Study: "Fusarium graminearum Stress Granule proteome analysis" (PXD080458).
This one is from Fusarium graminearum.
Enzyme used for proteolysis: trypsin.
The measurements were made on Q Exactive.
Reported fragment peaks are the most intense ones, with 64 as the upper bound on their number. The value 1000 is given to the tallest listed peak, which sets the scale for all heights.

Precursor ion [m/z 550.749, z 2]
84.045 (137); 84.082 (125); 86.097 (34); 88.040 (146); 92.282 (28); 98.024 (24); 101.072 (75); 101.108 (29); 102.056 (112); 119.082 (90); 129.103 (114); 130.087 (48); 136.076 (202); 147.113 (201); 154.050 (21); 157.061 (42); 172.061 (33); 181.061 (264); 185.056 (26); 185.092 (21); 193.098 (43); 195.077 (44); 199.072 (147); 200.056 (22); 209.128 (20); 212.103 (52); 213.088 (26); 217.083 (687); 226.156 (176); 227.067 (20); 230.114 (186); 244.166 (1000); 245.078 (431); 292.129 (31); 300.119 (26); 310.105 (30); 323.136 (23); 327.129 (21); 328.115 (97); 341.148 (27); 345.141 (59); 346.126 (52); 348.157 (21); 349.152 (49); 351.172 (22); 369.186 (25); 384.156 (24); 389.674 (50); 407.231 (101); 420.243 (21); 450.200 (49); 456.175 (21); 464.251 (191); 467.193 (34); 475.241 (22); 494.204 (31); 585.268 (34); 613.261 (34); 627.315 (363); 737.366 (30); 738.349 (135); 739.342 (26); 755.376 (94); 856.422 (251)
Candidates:
* DETQYGYPK | 99%
Modified residues: none
Molecular formula: C49H69N11O18
Calculated monoisotopic mass: 1099.4822 Da
Bonds covered: 7 of 8
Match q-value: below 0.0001
Source protein: Uncharacterized protein (FUG_LOCUS179154, A0A2H3H159)
Observed mass: 1099.483 Da
Order taken from the database: D1-E2
Ions assigned:
84.045 (137) "immonium E-H2O"; 84.082 (125) "immonium K-NH3"; 86.097 (34) "none"; 88.040 (146) "a1"; 92.282 (28) "none"; 98.024 (24) "none"; 101.072 (75) "immonium Q"; 101.108 (29) "immonium K"; 102.056 (112) "immonium E"; 119.082 (90) "none"; 129.103 (114) "y1-H2O"; 130.087 (48) "y1-NH3"; 136.076 (202) "immonium Y"; 147.113 (201) "y1"; 154.050 (21) "none"; 157.061 (42) "none"; 172.061 (33) "none"; 181.061 (264) "none"; 185.056 (26) "none"; 185.092 (21) "none"; 193.098 (43) "none"; 195.077 (44) "none"; 199.072 (147) "none"; 200.056 (22) "none"; 209.128 (20) "none"; 212.103 (52) "int(TQ-H2O)"; 213.088 (26) "none"; 217.083 (687) "a2"; 226.156 (176) "y2-H2O"; 227.067 (20) "b2-H2O"; 230.114 (186) "int(TQ)"; 244.166 (1000) "y2"; 245.078 (431) "b2"; 292.129 (31) "int(QY)"; 300.119 (26) "none"; 310.105 (30) "none"; 323.136 (23) "none"; 327.129 (21) "none"; 328.115 (97) "b3-H2O"; 341.148 (27) "none"; 345.141 (59) "none"; 346.126 (52) "b3"; 348.157 (21) "none"; 349.152 (49) "int(QYG)"; 351.172 (22) "none"; 369.186 (25) "none"; 384.156 (24) "int(YGY)"; 389.674 (50) "none"; 407.231 (101) "y3"; 420.243 (21) "none"; 450.200 (49) "int(TQYG)"; 456.175 (21) "b4-H2O"; 464.251 (191) "y4"; 467.193 (34) "none"; 475.241 (22) "none"; 494.204 (31) "none"; 585.268 (34) "none"; 613.261 (34) "none"; 627.315 (363) "y5"; 737.366 (30) "none"; 738.349 (135) "y6-NH3"; 739.342 (26) "none"; 755.376 (94) "y6"; 856.422 (251) "y7"